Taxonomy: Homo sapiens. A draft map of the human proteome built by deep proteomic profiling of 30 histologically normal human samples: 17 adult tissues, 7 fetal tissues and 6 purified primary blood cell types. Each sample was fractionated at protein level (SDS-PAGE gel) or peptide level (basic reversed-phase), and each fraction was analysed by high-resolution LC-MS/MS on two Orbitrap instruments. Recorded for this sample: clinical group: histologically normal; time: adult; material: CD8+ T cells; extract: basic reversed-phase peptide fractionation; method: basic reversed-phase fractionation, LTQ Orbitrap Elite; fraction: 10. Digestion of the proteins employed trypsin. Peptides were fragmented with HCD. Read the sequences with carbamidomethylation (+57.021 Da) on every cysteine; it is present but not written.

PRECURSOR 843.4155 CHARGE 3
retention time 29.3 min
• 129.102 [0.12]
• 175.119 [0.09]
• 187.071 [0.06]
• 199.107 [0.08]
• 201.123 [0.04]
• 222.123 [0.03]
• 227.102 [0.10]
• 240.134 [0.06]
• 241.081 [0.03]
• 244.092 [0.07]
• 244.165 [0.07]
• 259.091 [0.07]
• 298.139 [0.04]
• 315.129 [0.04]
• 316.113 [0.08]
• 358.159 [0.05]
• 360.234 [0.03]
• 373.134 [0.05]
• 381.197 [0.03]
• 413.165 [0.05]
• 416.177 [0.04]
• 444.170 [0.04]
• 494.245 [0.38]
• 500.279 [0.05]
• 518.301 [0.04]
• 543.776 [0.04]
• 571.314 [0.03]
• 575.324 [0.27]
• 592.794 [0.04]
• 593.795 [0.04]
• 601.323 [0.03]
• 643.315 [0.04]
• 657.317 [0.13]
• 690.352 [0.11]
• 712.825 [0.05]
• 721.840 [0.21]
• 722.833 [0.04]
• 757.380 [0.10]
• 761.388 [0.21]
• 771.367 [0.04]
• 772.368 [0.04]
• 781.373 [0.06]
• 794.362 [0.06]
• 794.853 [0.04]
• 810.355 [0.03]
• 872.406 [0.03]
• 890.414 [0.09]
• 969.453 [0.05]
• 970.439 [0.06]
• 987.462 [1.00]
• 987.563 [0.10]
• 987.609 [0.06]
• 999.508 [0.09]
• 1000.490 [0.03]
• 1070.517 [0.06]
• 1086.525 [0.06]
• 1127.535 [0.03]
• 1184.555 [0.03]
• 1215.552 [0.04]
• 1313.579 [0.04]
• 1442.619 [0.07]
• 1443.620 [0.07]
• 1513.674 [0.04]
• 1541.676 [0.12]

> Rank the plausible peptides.
KKGQEADLEAGGEEVPEAN[+0.9840]GSAGKR
Probability: 99%

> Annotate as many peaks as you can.
b2^2 129.102
y1 175.119
int(GGE) 244.092
int(PEA) 298.139
int(GQE) 315.129
int(EAD) 316.113
int(DLE) 358.159
y3 360.234
int(GGEE) 373.134
y8^2 381.197
int(PEAN[+0.9840]) 413.165
int(QEAD) 444.170
y10^2 494.245
y5 518.301
y11^2 543.776
b5 571.314
y6 575.324
b12^2 592.794
b13^2 657.317
y7 690.352
b14^2 721.840
b7 757.380
y8 761.388
b15^2 771.367
b9 999.508

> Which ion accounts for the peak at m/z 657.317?
m/z 657.317, ion b13^2, the first 13 residues (KKGQEADLEAGGE), charge 2+.

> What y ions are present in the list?
y1, y3, y5, y6, y7, y8, y10 and y11.

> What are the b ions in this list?
b2, b5, b7, b9, b12, b13, b14 and b15.

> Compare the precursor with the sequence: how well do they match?
Using the theoretical m/z of 843.4123, one obtains an error of +3.8 ppm.